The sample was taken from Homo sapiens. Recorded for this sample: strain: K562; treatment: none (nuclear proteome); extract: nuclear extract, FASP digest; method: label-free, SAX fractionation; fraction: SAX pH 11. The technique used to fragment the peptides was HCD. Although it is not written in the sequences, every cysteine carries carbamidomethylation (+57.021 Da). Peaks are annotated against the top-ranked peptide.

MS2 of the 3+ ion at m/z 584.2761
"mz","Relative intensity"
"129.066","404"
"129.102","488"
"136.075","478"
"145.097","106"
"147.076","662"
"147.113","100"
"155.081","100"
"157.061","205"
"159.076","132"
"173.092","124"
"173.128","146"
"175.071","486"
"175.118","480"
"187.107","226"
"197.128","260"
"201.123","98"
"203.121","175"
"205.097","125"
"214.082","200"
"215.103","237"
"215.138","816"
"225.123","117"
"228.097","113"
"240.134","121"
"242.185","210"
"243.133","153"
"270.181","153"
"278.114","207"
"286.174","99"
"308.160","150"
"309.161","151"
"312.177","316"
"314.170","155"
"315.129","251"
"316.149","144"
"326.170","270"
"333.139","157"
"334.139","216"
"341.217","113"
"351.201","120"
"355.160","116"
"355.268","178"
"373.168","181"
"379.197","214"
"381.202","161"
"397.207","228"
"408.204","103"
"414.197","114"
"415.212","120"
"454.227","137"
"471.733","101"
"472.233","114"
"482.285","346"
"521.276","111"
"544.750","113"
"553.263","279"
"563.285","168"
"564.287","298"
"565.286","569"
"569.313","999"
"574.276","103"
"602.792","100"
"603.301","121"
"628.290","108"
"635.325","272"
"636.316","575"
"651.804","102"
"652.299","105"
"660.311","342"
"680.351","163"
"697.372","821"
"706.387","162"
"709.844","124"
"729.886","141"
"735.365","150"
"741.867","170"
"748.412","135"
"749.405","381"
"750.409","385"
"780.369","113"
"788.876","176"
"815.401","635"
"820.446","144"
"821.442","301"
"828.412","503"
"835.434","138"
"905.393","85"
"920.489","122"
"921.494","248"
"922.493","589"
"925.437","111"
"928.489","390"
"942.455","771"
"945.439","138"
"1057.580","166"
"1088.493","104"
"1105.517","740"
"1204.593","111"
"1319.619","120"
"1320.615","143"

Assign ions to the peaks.
| m/z | ion |
|---|---|
| 175.12 | y1 |
| 312.18 | y2 |
| 482.29 | y4 |
| 569.31 | y5 |
| 697.37 | y6 |
| 828.41 | y7 |
| 942.46 | y8 |
| 471.73 | y8^2 |
| 1105.52 | y9 |
| 553.26 | y9^2 |
| 1204.59 | y10 |
| 602.79 | y10^2 |
| 1319.62 | y11 |
| 660.31 | y11^2 |
| 709.84 | y12^2 |
| 788.88 | y14^2 |
| 175.07 | b2 |
| 333.14 | b4 |
| 680.35 | y6-NH3 |
| 925.44 | y8-NH3 |
| 1088.49 | y9-NH3 |
| 544.75 | y9-NH3^2 |
| 780.37 | y14-NH3^2 |
| 157.06 | b2-H2O |
| 214.08 | b3-H2O |
| 315.13 | b4-H2O |
| 414.20 | b5-H2O |
| 628.29 | b7-H2O |
| 905.39 | b9-H2O |
| 147.08 | a2 |
| 159.08 | int GT |
| 173.13 | int TV-CO |
| 187.11 | int VD-CO |
| 201.12 | int TV |
| 215.10 | int VD |
| 278.11 | int YN |
| 314.17 | int VDV |
| 316.15 | int TVD |
| 373.17 | int GTVD |
| 136.08 | imm Y |
| 472.23 | y8^2 M+1 |
| 1320.62 | y11 M+1 |

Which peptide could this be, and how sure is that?
SSGTVDVYNMQSGIHR
P(correct): 0.99

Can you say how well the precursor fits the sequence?
Theory gives m/z 584.2774; the error is then -2.3 ppm.

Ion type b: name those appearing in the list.
b2 and b4.